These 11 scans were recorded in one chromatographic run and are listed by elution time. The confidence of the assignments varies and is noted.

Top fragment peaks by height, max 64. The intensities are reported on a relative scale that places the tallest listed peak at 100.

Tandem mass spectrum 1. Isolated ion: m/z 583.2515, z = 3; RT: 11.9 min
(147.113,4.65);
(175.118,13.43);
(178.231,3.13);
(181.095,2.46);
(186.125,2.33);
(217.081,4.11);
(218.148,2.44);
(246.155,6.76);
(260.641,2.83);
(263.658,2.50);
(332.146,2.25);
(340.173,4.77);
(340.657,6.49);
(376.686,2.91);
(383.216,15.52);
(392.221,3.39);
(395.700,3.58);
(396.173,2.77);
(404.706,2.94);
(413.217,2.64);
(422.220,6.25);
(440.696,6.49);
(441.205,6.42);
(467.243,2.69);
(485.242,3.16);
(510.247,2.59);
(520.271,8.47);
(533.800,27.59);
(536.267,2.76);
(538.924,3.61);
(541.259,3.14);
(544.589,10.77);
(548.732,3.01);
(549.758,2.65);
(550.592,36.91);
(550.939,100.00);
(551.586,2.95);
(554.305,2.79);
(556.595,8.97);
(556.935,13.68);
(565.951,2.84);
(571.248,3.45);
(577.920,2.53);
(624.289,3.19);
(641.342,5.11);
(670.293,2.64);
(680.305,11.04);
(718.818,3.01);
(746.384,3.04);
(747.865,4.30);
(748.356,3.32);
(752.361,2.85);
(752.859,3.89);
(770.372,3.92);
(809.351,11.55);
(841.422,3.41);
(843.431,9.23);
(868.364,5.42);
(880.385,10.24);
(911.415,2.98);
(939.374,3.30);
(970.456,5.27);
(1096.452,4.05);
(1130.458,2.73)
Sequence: GRGS[Phospho]TISEAEC[Carbamidomethyl]HHAR
Estimated confidence: high
Next best: GRGST[Phospho]ISEAEC[Carbamidomethyl]HHAR - very low
Formula: C65H107N26O27PS | Monoisotopic mass: 1746.7257 Da | Precursor error: +4.0 ppm | Species: Mus musculus | Neutral mass: 1746.733 Da
Peak labels for the leading candidate:
175.118,y1
246.155,y2
260.641,y4++
332.146,y5-NH3++
340.173,b4-H3PO4
340.657,y5++
383.216,y3
396.173,y6-H2O++
440.696,y7++
520.271,y4
548.732,y9++
550.592,parent-H3PO4+++
554.305,b6-H3PO4
641.342,b7-H3PO4
680.305,y5
718.818,y13-H3PO4++
770.372,b8-H3PO4
809.351,y6
841.422,b9-H3PO4
868.364,b8
880.385,y7
970.456,b10-H3PO4
1096.452,y9

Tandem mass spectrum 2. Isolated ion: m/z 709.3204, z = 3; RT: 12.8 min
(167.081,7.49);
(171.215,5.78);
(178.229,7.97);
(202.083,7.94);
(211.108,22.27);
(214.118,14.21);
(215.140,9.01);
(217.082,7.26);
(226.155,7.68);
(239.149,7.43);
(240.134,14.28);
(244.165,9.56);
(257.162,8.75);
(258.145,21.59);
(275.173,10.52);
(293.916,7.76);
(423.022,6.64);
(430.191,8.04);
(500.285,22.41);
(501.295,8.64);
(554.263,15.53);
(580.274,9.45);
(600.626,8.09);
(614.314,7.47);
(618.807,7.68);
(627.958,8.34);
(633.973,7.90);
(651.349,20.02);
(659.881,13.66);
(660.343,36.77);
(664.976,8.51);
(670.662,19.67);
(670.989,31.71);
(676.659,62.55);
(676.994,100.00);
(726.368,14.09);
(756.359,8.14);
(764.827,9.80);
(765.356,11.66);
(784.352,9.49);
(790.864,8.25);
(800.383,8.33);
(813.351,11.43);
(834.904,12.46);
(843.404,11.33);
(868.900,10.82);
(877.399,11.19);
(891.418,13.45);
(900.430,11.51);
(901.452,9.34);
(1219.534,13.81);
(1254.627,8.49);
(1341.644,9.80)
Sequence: [Acetyl]-SVNSEKSSSS[Phospho]ERPEPQQK
Estimated confidence: very low
Next best: [Acetyl]-SVNSEKS[Phospho]SSSERPEPQQK - very low; [Acetyl]-SVNSEKSSS[Phospho]SERPEPQQK - very low; [Acetyl]-SVNSEKSS[Phospho]SSERPEPQQK - very low
Species: Mus musculus | Neutral mass: 2124.939 Da
Peak labels for the leading candidate:
211.108,b2-H2O
257.162,y2-H2O
258.145,y2-NH3
275.173,y2
430.191,b4
500.285,y4
580.274,internal-PEPQQ
676.659,parent-H3PO4+++
676.994,parent-H3PO4+++ iso1
726.368,y6
756.359,b7-H2O
784.352,y13++
843.404,y15-H3PO4++
877.399,b16-H3PO4++
900.430,y16-H3PO4++
1254.627,y11-H3PO4
1341.644,y12-H3PO4

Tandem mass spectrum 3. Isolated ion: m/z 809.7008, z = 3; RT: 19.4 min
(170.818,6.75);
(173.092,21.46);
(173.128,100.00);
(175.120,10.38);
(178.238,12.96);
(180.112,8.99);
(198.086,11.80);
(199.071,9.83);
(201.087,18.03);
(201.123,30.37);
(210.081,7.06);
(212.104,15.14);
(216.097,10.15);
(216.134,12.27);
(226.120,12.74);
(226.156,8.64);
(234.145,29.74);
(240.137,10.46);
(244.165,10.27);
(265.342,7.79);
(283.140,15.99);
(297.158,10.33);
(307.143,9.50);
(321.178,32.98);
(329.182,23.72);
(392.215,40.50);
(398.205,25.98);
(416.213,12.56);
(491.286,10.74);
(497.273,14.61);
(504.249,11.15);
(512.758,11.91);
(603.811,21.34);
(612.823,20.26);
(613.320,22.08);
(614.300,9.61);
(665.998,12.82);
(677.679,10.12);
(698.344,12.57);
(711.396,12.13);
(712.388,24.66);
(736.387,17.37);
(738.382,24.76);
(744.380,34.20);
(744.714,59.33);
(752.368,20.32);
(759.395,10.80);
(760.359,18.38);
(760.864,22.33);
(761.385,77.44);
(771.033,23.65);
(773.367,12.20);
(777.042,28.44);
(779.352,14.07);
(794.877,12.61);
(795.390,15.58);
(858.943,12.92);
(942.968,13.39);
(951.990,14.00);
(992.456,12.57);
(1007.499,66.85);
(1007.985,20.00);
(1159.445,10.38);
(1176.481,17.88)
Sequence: SIQSVKTS[Phospho]RDAS[Phospho]PSSSSAVASSK
Estimated confidence: low
Next best: SIQSVKT[Phospho]SRDAS[Phospho]PSSSSAVASSK - very low; SIQS[Phospho]VKTSRDAS[Phospho]PSSSSAVASSK - very low
Species: Mus musculus | Neutral mass: 2426.081 Da
Peak labels for the leading candidate:
173.128,a2
201.123,b2
216.134,y2-H2O
234.145,y2
321.178,y3
329.182,b3
392.215,y4
398.205,b4-H2O
416.213,b4
491.286,y5
497.273,b5-H2O
504.249,y11++
736.387,y8
777.042,parent-H3PO4+++
1007.499,y11

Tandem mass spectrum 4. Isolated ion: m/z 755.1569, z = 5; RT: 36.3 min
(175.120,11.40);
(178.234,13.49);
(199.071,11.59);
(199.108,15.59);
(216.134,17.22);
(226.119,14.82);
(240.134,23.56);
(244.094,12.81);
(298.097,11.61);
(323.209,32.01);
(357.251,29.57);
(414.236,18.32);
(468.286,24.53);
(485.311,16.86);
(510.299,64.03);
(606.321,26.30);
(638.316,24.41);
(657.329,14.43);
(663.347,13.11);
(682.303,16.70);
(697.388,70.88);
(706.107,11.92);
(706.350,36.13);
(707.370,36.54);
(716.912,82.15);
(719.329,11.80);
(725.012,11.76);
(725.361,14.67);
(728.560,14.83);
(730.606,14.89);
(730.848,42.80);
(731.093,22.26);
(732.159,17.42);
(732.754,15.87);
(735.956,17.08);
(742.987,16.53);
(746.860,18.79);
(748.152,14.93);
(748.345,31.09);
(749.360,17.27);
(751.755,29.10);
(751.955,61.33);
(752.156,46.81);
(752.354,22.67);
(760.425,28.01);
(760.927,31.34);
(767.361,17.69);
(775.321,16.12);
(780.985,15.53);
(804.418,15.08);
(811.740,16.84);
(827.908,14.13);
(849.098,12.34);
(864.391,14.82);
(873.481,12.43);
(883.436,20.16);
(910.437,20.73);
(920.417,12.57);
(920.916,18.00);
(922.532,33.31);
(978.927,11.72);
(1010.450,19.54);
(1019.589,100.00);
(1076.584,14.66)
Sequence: ESEKS[Phospho]LENETLNKEEDC[Carbamidomethyl]HSPTSKPPKPDQPLK
Estimated confidence: low
Next best: ES[Phospho]EKSLENETLNKEEDC[Carbamidomethyl]HSPTSKPPKPDQPLK - very low; ESEKSLENET[Phospho]LNKEEDC[Carbamidomethyl]HSPTSKPPKPDQPLK - very low
Species: Mus musculus | Neutral mass: 3770.748 Da
Peak labels for the leading candidate:
199.071,b2-H2O
323.209,internal-KPP
357.251,y3
414.236,internal-PTSK
468.286,y4-NH3
485.311,y4
510.299,y9++
606.321,y16+++
663.347,internal-PPKPDQ
697.388,y6
716.912,y13++
751.755,parent-NH3^5
751.955,parent-NH3^5 iso1
752.156,parent-NH3^5 iso2
752.354,parent-NH3^5 iso3
760.425,y14++
760.927,y14++ iso1
849.098,y22+++
922.532,y8
1019.589,y9

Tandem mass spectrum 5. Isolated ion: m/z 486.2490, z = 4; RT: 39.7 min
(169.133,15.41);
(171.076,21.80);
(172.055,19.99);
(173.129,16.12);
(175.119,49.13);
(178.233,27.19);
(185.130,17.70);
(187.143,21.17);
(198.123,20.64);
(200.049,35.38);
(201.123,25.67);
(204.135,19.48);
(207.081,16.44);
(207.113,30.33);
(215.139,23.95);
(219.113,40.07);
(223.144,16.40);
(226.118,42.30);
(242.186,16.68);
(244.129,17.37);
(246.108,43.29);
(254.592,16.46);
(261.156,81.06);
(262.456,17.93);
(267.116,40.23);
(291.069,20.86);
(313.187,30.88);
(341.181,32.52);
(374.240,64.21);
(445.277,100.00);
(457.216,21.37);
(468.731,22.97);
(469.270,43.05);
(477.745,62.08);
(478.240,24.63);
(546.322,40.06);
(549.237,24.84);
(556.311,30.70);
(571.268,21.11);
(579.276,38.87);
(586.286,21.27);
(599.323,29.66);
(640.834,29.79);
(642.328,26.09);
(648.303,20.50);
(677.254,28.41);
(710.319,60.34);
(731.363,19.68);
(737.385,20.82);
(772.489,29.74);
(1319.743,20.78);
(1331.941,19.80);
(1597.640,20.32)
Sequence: SGTLKS[Phospho]PPKGFDTTAINK
Estimated confidence: moderate
Next best: S[Phospho]GTLKSPPKGFDTTAINK - very low
Species: Mus musculus | Neutral mass: 1940.967 Da
Peak labels for the leading candidate:
223.144,y4++
244.129,y2-NH3
246.108,b3
261.156,y2
341.181,b4-H2O
374.240,y3
445.277,y4
469.270,b5-H2O
546.322,y5
556.311,b6-H3PO4
599.323,b12-H3PO4++
642.328,internal-PPKGFD
648.303,b12++

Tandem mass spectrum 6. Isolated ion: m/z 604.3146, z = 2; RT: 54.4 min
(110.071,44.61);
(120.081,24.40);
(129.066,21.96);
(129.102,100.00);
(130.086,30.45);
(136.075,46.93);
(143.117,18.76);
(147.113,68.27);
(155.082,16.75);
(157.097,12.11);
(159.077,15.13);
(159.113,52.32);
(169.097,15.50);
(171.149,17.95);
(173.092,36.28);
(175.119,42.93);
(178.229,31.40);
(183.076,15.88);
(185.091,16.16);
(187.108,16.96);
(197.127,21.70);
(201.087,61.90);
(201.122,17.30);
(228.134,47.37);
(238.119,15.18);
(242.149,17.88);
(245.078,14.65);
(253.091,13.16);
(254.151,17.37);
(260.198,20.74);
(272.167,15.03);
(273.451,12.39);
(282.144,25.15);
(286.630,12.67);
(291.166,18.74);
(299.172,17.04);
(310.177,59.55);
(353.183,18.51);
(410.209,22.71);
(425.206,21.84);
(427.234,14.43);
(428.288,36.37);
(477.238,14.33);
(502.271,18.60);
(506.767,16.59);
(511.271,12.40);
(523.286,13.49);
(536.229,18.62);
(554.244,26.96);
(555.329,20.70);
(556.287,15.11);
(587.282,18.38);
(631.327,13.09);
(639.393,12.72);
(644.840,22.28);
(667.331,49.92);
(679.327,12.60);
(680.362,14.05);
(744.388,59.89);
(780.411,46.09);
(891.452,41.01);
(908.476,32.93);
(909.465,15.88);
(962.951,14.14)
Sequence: EAVQLLEDYK
Estimated confidence: very high
Formula: C54H86N12O19 | Monoisotopic mass: 1206.6132 Da | Precursor error: +1.2 ppm | Species: Mus musculus | Neutral mass: 1206.615 Da
Peak labels:
129.102,y1-H2O
130.086,y1-NH3
136.075,imm. Y
147.113,y1
173.092,a2
183.076,b2-H2O
201.087,b2
282.144,b3-H2O
299.172,internal-AVQ
310.177,y2
410.209,b4-H2O
425.206,y3
523.286,b5-H2O
536.229,y4-H2O
554.244,y4
667.331,y5
780.411,y6
891.452,y7-NH3
908.476,y7

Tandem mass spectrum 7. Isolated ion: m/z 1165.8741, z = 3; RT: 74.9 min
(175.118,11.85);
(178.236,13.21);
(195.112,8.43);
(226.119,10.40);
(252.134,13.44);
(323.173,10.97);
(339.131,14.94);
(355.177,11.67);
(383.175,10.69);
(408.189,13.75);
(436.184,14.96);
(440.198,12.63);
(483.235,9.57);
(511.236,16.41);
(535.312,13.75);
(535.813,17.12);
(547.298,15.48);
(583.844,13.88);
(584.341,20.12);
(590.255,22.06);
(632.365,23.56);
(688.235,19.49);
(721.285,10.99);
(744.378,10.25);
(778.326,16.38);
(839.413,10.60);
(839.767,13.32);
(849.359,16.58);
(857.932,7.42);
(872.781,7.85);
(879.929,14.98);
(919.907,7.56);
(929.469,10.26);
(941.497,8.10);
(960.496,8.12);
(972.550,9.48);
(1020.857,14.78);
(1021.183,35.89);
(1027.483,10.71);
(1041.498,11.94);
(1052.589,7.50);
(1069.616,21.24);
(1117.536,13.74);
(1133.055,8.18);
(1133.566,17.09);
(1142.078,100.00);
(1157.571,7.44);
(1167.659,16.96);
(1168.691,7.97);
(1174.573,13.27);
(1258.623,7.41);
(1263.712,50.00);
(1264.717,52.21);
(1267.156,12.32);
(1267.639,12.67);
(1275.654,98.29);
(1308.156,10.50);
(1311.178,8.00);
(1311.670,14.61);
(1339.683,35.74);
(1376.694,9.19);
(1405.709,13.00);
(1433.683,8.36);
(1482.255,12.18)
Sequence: FPVREDLS[Phospho]DVT[Phospho]DEDTGPAQPPPPSKLPGAFR
Estimated confidence: low
Next best: FPVREDLS[Phospho]DVTDEDT[Phospho]GPAQPPPPSKLPGAFR - very low
Species: Mus musculus | Neutral mass: 3494.600 Da
Peak labels for the leading candidate:
175.118,y1
535.312,y10++
535.813,y10++ iso1
547.298,y5
583.844,y11++
632.365,y12++
744.378,b6
972.550,y9
1041.498,b9-H3PO4
1052.589,y10-NH3
1069.616,y10
1263.712,y12
1264.717,y12 iso1

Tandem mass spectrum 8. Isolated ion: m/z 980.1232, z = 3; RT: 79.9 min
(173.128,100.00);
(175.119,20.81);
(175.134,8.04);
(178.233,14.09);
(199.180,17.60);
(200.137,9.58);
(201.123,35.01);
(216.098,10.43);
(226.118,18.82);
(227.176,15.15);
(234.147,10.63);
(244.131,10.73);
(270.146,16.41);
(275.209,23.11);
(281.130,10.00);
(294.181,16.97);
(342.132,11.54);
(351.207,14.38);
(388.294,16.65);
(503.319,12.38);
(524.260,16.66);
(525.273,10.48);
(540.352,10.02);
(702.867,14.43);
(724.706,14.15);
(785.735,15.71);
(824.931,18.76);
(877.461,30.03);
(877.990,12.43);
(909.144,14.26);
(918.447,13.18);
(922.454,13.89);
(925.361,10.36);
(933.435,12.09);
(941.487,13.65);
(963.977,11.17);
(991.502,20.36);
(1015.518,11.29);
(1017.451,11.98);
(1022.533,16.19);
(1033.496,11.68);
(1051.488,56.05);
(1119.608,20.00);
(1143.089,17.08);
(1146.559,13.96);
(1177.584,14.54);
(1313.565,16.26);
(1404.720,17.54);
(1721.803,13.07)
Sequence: SLS[Phospho]TSGES[Phospho]LYHVLGLDKNATSDDIKK
Estimated confidence: low
Next best: SLSTS[Phospho]GES[Phospho]LYHVLGLDKNATSDDIKK - very low; SLST[Phospho]SGES[Phospho]LYHVLGLDKNATSDDIKK - very low; SLS[Phospho]TS[Phospho]GESLYHVLGLDKNATSDDIKK - very low
Neutral mass: 2937.348 Da
Peak labels for the leading candidate:
173.128,a2
201.123,b2
270.146,b3-H3PO4
275.209,y2
388.294,y3
503.319,y4
702.867,y13++
877.461,y8
991.502,y9
1119.608,y10
1143.089,y21-H3PO4++
1404.720,y13

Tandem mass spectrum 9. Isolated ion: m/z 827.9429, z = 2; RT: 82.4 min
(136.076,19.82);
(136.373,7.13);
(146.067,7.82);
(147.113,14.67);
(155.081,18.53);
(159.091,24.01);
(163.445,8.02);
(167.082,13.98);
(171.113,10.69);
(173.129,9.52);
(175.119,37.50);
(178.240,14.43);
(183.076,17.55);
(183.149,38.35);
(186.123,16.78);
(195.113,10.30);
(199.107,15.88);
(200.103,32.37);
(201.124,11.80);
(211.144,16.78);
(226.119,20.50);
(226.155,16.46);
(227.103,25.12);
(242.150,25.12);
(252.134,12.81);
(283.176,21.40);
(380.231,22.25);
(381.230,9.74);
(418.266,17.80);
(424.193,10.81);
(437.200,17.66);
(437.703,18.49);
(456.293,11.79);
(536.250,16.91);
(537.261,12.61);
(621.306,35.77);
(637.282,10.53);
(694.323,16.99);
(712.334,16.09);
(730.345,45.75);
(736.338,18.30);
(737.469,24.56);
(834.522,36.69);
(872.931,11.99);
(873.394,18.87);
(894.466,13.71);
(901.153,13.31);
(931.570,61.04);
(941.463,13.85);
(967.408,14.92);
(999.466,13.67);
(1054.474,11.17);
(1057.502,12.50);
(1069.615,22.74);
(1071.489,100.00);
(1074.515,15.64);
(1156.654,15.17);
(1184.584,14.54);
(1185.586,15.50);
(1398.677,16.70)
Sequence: KLLPWVPPSWC[Carbamidomethyl]GSK
Estimated confidence: low
Neutral mass: 1653.871 Da
Peak labels:
147.113,y1
159.091,imm. W
637.282,y5
737.469,b6
834.522,b7
931.570,b8
999.466,y9-H2O

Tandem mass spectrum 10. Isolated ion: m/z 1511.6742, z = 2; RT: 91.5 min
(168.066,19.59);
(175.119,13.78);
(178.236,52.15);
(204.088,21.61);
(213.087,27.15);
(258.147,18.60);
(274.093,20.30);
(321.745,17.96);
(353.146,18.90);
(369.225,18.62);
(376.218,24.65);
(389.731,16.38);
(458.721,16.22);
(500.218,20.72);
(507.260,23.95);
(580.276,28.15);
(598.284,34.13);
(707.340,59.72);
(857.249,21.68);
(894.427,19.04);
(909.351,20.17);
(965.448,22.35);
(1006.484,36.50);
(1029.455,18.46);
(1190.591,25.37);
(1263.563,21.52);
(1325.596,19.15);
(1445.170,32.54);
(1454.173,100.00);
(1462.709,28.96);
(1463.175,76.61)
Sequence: KSEPSS[Phospho]PDHGSSAIEQDLAALDAEMTQK
Estimated confidence: low
Next best: KS[Phospho]EPSSPDHGSSAIEQDLAALDAEMTQK - very low; KSEPSSPDHGSS[Phospho]AIEQDLAALDAEMTQK - very low; KSEPSSPDHGS[Phospho]SAIEQDLAALDAEMTQK - very low
Neutral mass: 3021.334 Da
Peak labels for the leading candidate:
258.147,y2-NH3
376.218,y3
507.260,y4
598.284,b6-H3PO4
707.340,y6
1006.484,y9
1190.591,y11
1325.596,b26-H3PO4++

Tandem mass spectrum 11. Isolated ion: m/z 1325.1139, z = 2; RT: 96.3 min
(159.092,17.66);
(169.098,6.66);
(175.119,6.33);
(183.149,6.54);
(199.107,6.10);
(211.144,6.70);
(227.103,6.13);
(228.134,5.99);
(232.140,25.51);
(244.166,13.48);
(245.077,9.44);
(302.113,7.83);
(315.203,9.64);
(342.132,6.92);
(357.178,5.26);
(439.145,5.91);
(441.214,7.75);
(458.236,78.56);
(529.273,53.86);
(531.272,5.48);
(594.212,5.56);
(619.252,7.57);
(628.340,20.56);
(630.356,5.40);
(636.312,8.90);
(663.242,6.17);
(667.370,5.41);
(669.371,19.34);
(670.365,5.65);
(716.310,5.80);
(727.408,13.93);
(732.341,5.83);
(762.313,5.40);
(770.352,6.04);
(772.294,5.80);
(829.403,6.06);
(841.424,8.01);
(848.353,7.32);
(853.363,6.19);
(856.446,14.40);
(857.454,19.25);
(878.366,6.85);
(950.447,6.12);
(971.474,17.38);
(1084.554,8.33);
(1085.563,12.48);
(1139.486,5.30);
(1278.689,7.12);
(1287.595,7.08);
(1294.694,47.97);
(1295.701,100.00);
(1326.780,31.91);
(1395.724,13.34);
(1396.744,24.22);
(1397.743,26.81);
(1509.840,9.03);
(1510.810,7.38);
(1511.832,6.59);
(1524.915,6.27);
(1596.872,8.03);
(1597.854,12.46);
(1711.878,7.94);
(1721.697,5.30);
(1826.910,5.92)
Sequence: TGLC[Carbamidomethyl]S[Phospho]PEDNSLTPLLDEVVAPEGR
Estimated confidence: low
Next best: TGLC[Carbamidomethyl]SPEDNS[Phospho]LTPLLDEVVAPEGR - very low; T[Phospho]GLC[Carbamidomethyl]SPEDNSLTPLLDEVVAPEGR - very low
Species: Mus musculus | Neutral mass: 2648.213 Da
Peak labels for the leading candidate:
175.119,y1
232.140,y2
244.166,a3
342.132,internal-PED
441.214,y4-NH3
458.236,y4
529.273,y5
628.340,y6
727.408,y7
856.446,y8
971.474,y9
1084.554,y10
1294.694,y12
1395.724,y13

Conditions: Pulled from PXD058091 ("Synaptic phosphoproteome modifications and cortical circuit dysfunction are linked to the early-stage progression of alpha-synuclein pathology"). Species sampled: Mus musculus. Recorded for this sample: strain: C57; material: sensorimotor cortex homogenate; treatment: monomeric alpha-synuclein (control); time: 3 months post-injection; extract: phosphopeptide enrichment (PolyMAC). Proteolytic enzyme: trypsin. The mass spectrometer used was Orbitrap Fusion Lumos, with HCD as the fragmentation method.